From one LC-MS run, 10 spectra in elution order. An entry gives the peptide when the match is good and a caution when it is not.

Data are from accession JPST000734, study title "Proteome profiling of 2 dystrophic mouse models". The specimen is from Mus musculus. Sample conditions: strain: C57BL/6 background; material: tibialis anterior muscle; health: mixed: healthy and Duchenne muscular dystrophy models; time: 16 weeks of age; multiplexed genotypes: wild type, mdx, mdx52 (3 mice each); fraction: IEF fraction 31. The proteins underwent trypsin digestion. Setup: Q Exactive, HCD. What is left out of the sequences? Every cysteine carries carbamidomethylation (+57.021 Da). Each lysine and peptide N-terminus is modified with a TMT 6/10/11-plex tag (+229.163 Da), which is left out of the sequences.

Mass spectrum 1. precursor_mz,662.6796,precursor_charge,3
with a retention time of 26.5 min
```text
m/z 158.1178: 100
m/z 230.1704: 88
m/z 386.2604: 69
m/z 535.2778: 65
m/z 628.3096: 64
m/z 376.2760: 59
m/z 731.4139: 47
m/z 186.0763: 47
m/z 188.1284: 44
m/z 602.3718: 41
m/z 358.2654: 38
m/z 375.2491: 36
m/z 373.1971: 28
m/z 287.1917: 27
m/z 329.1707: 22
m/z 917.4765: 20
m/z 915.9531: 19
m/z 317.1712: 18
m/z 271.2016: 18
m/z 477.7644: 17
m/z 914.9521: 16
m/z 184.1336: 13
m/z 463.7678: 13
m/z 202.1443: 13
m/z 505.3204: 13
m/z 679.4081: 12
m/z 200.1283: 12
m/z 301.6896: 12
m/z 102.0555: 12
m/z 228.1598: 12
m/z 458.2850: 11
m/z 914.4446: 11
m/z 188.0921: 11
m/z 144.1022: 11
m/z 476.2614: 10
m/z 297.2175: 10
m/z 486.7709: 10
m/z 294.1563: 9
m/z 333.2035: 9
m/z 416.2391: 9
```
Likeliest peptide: unassigned
Observed mass: 1985.017 Da

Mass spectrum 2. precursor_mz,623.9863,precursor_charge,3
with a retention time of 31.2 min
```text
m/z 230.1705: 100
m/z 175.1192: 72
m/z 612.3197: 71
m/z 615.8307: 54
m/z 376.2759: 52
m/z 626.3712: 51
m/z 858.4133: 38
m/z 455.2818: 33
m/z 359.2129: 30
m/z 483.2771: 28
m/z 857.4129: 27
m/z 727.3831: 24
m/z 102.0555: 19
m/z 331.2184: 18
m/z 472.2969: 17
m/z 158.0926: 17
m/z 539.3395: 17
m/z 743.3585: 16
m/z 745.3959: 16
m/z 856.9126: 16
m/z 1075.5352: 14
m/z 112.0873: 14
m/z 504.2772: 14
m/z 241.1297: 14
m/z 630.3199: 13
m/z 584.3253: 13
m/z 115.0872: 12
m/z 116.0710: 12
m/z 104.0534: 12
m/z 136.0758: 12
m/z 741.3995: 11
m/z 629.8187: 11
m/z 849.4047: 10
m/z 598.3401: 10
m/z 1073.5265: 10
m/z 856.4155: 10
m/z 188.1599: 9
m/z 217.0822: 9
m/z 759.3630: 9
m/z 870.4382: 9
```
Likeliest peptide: D[-18.0106]GVEMTREDSYK
How sure: 0.85
Monoisotopic mass: 1868.9344 Da
Precursor mass error: +1.4 ppm
Bonds covered: 8 of 11
Source protein: Myosin-binding protein C, fast-type (Mybpc2, Q5XKE0)
Observed mass: 1868.937 Da
Fragment ions: 376.28 (y1 +K); 539.34 (y2 +Y); 626.37 (y3 +S); 741.40 (y4 +D); 870.44 (y5 +E); 629.82 (y8++ +MTR); 483.28 (b3 +D[-18.0106]GV); 612.32 (b4 +E); 743.36 (b5 +M); 455.28 (a3); 584.33 (a4); 102.06 (imm(E)); 104.05 (imm(M)); 112.09 (imm(R-NH3)); 136.08 (imm(Y)); 230.17 (whole tag); 630.32 (y8++ M+1)

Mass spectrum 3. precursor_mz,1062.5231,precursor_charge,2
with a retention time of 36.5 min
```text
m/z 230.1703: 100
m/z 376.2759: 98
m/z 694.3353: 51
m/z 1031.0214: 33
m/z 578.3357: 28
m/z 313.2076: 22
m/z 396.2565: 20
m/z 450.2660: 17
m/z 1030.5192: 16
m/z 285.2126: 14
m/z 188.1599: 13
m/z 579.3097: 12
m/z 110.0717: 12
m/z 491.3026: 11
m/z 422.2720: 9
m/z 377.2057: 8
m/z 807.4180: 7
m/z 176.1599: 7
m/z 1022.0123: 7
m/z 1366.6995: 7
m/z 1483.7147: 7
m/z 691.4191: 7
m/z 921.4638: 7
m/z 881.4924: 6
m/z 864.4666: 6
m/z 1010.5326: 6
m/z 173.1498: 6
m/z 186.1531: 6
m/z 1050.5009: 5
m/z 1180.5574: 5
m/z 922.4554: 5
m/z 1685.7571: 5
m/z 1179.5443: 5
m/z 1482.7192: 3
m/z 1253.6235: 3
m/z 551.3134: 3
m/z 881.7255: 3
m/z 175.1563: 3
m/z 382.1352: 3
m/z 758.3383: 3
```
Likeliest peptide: M[+15.9949]HEDINEEW[+3.9949]ISDK
How sure: 0.90
Monoisotopic mass: 2123.0247 Da
Precursor mass error: +3.3 ppm
Bonds covered: 9 of 12
Source protein: NADH-ubiquinone oxidoreductase 75 kDa subunit, mitochondrial (Ndufs1, Q91VD9)
Observed mass: 2123.032 Da
Fragment ions: 376.28 (y1 +K); 491.30 (y2 +D); 578.34 (y3 +S); 691.42 (y4 +I); 881.49 (y5 +W[+3.9949]); 1010.53 (y6 +E); 1253.62 (y8 +NE); 1366.70 (y9 +I); 377.21 (b1 +M[+15.9949]); 758.34 (b4 +HED); 864.47 (y5-NH3); 450.27 (b2-CH4SO); 579.31 (b3-CH4SO); 694.34 (b4-CH4SO); 807.42 (b5-CH4SO); 921.46 (b6-CH4SO); 1050.50 (b7-CH4SO); 1179.54 (b8-CH4SO); 1030.52 (precursor-CH4SO++); 382.14 (int(HED)); 110.07 (imm(H)); 230.17 (whole tag); 1031.02 (precursor-CH4SO++ M+1); 1180.56 (b8-CH4SO M+1)

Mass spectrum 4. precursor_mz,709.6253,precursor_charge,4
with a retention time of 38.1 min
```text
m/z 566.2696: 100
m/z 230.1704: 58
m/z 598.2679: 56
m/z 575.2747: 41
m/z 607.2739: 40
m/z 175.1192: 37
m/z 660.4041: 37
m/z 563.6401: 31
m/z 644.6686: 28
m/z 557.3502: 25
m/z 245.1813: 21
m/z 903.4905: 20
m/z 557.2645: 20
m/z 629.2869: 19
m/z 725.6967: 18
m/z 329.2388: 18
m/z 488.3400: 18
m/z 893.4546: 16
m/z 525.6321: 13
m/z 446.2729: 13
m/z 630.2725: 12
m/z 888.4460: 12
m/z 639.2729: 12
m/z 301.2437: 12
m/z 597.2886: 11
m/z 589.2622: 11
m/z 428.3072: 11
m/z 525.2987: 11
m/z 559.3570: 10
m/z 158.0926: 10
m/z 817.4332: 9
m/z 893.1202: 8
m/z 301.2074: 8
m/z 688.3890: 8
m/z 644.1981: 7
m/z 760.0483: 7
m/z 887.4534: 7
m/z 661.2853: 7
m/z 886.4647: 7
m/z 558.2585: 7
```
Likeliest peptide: VVEMEQKRN[+0.9840]DQDQDTITGLR selected as M+1
How sure: 0.60
Competing matches: VVEMEQ[+0.9840]KRNDQDQDTITGLR selected as M+1 0.15; VVEMEQKRNDQ[+0.9840]DQDTITGLR selected as M+1 0.10
Observed mass: 2834.472 Da (M+1 peak)
Fragment ions (top candidate): 175.12 (y1 +R); 446.27 (y4 +TGL); 559.36 (y5 +I); 660.40 (y6 +T); 903.49 (y8 +QD); 760.05 (y17+++); 329.24 (b1 +V); 428.31 (b2 +V); 557.35 (b3 +E); 688.39 (b4 +M); 817.43 (b5 +E); 525.30 (b9+++); 563.64 (b10+++ +D); 644.67 (b12+++ +QD); 725.70 (b14+++ +QD); 887.45 (b19+++); 158.09 (y1-NH3); 886.46 (y8-NH3); 301.24 (a1); 230.17 (whole tag); 525.63 (b9+++ M+1)

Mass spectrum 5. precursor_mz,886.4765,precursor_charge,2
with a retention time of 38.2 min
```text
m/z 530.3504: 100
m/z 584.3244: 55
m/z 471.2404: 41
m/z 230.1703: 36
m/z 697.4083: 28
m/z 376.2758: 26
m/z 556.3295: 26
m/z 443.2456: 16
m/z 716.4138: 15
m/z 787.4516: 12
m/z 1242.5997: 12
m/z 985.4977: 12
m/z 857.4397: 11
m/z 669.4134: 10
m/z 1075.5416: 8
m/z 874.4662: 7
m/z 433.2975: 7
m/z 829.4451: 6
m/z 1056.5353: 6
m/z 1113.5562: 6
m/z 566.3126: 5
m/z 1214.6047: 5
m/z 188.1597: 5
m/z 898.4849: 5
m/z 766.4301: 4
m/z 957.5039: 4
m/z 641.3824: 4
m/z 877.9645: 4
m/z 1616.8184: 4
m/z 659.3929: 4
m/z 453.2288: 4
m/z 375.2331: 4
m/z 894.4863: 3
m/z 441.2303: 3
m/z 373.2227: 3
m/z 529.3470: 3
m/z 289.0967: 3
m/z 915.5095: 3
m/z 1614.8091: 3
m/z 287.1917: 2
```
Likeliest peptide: D[-18.0106]GSLICQAGEPGK
How sure: 0.70
Competing matches: DGS[-18.0106]LICQAGEPGK 0.20
Too few site-determining ions to place the modification firmly.
Source protein: Myomesin 2 (Myom2, Q14BI5)
Observed mass: 1770.938 Da
Fragment ions (top candidate): 376.28 (y1 +K); 433.30 (y2 +G); 530.35 (y3 +P); 659.39 (y4 +E); 716.41 (y5 +G); 787.45 (y6 +A); 915.51 (y7 +Q); 1075.54 (y8 +C); 471.24 (b3 +D[-18.0106]GS); 584.32 (b4 +L); 697.41 (b5 +I); 857.44 (b6 +C); 985.50 (b7 +Q); 1056.54 (b8 +A); 1113.56 (b9 +G); 1242.60 (b10 +E); 641.38 (y4-H2O); 898.48 (y7-NH3); 453.23 (b3-H2O); 566.31 (b4-H2O); 443.25 (a3); 556.33 (a4); 669.41 (a5); 829.45 (a6); 957.50 (a7); 1214.60 (a10); 877.96 (precursor-NH3++); 289.10 (int(CQ)); 230.17 (whole tag)

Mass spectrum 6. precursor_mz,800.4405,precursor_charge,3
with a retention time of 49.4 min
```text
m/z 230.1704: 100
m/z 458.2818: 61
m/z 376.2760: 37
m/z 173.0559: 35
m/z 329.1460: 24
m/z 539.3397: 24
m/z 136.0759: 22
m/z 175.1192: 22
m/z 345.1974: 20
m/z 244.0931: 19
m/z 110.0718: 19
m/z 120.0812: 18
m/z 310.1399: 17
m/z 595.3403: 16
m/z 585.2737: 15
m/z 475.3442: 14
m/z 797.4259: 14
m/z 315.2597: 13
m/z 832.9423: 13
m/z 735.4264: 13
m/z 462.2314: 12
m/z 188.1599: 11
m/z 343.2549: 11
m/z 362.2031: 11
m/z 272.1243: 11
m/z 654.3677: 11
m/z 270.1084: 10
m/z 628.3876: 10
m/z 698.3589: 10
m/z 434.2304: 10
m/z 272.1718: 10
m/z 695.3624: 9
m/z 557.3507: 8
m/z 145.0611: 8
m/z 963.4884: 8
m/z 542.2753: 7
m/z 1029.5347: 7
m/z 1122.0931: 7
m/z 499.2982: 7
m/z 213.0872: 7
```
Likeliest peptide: IDVAE[+14.0157]EEKYDMEVK
How sure: 0.30
Competing matches: IDVAEE[+14.0157]EKYDMEVK 0.30; IDVAEEE[+14.0157]KYDMEVK 0.30
Too few site-determining ions to place the modification firmly.
Source protein: Troponin I, fast skeletal muscle (Tnni2, P13412)
Observed mass: 2398.300 Da
Fragment ions (top candidate): 376.28 (y1 +K); 475.34 (y2 +V); 735.43 (y4 +ME); 343.25 (b1 +I); 458.28 (b2 +D); 557.35 (b3 +V); 628.39 (b4 +A); 1029.53 (b7 +E[+14.0157]EE); 832.94 (b10++ +KYD); 539.34 (b3-H2O); 315.26 (a1); 136.08 (imm(Y)); 230.17 (whole tag)

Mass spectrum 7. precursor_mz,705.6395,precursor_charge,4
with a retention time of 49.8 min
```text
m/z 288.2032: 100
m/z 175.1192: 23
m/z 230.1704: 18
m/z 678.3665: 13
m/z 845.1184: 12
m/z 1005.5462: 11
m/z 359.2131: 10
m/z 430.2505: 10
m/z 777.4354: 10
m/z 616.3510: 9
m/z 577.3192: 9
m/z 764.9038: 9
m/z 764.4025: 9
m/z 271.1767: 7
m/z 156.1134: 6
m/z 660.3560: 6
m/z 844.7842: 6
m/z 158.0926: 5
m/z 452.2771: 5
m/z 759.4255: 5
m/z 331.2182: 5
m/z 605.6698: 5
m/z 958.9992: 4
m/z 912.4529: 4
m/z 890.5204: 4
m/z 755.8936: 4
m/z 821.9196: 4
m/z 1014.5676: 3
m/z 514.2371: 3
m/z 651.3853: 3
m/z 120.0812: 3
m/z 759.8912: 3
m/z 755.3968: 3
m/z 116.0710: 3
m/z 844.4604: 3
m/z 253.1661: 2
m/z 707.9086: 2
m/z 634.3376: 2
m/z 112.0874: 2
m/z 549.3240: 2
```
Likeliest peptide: EAFTVIDQNRDGIIDKE[+14.0157]DLR
How sure: 0.70
Competing matches: EAFTVIDQNRDGIIDKED[+14.0157]LR 0.20
Too few site-determining ions to place the modification firmly.
Observed mass: 2818.529 Da
Fragment ions (top candidate): 175.12 (y1 +R); 288.20 (y2 +L); 452.28 (y5++ +KE[+14.0157]D); 651.39 (y9++); 605.67 (y13+++); 359.21 (b1 +E); 430.25 (b2 +A); 577.32 (b3 +F); 678.37 (b4 +T); 777.44 (b5 +V); 890.52 (b6 +I); 1005.55 (b7 +D); 759.89 (b11++); 959.00 (b15++); 844.78 (b18+++ +KE[+14.0157]D); 158.09 (y1-NH3); 271.18 (y2-NH3); 660.36 (b4-H2O); 759.43 (b5-H2O); 331.22 (a1); 549.32 (a3); 514.24 (int(DQNR)); 616.35 (int(DKE[+14.0157])); 112.09 (imm(R-NH3)); 120.08 (imm(F)); 230.17 (whole tag); 845.12 (b18+++ M+1)

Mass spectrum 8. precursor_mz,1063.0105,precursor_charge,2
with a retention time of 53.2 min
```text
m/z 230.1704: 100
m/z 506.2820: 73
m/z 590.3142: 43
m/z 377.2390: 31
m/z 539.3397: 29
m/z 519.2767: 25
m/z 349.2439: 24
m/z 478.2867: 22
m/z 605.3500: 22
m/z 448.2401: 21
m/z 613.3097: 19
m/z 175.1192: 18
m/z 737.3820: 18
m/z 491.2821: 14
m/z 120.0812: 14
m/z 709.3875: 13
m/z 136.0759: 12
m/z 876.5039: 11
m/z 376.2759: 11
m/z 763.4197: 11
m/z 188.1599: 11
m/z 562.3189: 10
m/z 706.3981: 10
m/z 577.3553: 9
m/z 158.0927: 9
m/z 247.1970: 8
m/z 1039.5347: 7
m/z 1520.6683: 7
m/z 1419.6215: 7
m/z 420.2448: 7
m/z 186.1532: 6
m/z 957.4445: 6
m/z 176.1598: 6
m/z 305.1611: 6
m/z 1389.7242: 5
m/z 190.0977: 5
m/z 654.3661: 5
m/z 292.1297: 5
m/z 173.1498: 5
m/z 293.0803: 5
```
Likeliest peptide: FEVTGLM[+31.9898]ENTEYQFR
How sure: 0.90
Monoisotopic mass: 2124.0037 Da
Precursor mass error: +1.3 ppm
Bonds covered: 10 of 14
Source protein: Titin (Ttn, A2ASS6)
Observed mass: 2124.006 Da
Fragment ions: 175.12 (y1 +R); 613.31 (y4 +YQF); 957.44 (y7 +NTE); 1419.62 (y11); 1520.67 (y12 +T); 377.24 (b1 +F); 506.28 (b2 +E); 605.35 (b3 +V); 706.40 (b4 +T); 763.42 (b5 +G); 876.50 (b6 +L); 1039.53 (b7 +M[+31.9898]); 158.09 (y1-NH3); 305.16 (y2-NH3); 349.24 (a1); 478.29 (a2); 577.36 (a3); 292.13 (int(YQ)); 293.08 (int(M[+31.9898]E)); 120.08 (imm(F)); 136.08 (imm(Y)); 230.17 (whole tag)

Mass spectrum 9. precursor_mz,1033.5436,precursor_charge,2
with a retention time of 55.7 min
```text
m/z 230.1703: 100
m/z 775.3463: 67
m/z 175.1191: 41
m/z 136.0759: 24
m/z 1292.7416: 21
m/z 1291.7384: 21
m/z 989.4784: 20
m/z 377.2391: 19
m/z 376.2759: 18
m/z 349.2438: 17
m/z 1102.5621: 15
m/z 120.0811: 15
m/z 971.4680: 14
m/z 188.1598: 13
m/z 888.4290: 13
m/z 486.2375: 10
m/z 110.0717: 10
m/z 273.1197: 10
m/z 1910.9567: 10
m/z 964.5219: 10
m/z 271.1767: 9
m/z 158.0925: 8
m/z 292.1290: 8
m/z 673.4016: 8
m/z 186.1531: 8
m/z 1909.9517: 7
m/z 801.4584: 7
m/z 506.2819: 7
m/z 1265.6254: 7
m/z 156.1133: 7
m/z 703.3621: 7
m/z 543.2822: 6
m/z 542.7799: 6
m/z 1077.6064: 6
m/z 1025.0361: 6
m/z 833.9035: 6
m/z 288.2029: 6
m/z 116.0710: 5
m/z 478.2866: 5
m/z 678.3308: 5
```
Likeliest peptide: FEDGD[-18.0106]LTLYQSNAILR
How sure: 0.85
Monoisotopic mass: 2065.0683 Da
Precursor mass error: +2.1 ppm
Bonds covered: 11 of 15
Observed mass: 2065.073 Da
Fragment ions: 175.12 (y1 +R); 288.20 (y2 +L); 673.40 (y6); 801.46 (y7 +Q); 964.52 (y8 +Y); 1077.61 (y9 +L); 1291.74 (y11 +LT); 377.24 (b1 +F); 506.28 (b2 +E); 678.33 (b4 +DG); 775.35 (b5 +D[-18.0106]); 888.43 (b6 +L); 989.48 (b7 +T); 1102.56 (b8 +L); 1265.63 (b9 +Y); 158.09 (y1-NH3); 271.18 (y2-NH3); 971.47 (b7-H2O); 349.24 (a1); 478.29 (a2); 1025.04 (precursor-NH3++); 273.12 (int(SNA)); 292.13 (int(YQ)); 120.08 (imm(F)); 136.08 (imm(Y)); 230.17 (whole tag); 1292.74 (y11 M+1)

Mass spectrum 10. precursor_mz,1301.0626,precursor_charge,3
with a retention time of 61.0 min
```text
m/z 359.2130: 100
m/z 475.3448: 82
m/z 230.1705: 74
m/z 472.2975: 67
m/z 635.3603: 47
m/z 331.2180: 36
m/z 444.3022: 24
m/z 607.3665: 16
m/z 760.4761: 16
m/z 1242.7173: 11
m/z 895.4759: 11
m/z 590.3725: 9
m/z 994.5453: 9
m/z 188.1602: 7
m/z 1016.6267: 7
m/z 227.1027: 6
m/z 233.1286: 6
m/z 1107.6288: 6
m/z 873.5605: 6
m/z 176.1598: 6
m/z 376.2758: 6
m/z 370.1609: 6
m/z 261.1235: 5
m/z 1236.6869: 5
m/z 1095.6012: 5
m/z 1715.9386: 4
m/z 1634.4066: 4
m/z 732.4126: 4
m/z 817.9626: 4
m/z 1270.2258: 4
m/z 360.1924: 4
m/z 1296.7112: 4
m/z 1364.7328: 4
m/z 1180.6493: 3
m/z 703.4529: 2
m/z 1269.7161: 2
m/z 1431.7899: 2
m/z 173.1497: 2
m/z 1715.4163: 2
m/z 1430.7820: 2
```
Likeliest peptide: EIYPYVIQELRPTLNELGISTPEE[+14.0157]LGLDKV
How sure: 0.70
Competing matches: EIYPYVIQELRPTLNELGISTPE[+14.0157]ELGLDKV 0.15
Too few site-determining ions to place the modification firmly.
Source protein: Cytochrome c oxidase subunit 5A, mitochondrial (Cox5a, P12787)
Observed mass: 3900.166 Da
Fragment ions (top candidate): 475.34 (y2 +KV); 590.37 (y3 +D); 703.45 (y4 +L); 760.48 (y5 +G); 873.56 (y6 +L); 1016.63 (y7 +E[+14.0157]); 1242.72 (y9 +PE); 1430.78 (y11 +ST); 359.21 (b1 +E); 472.30 (b2 +I); 635.36 (b3 +Y); 732.41 (b4 +P); 895.48 (b5 +Y); 994.55 (b6 +V); 1107.63 (b7 +I); 1364.73 (b9 +QE); 331.22 (a1); 444.30 (a2); 607.37 (a3); 227.10 (int(PE)); 233.13 (int(YP-CO)); 261.12 (int(YP)); 360.19 (int(PYV)); 370.16 (int(PEE[+14.0157])); 230.17 (whole tag); 1431.79 (y11 M+1)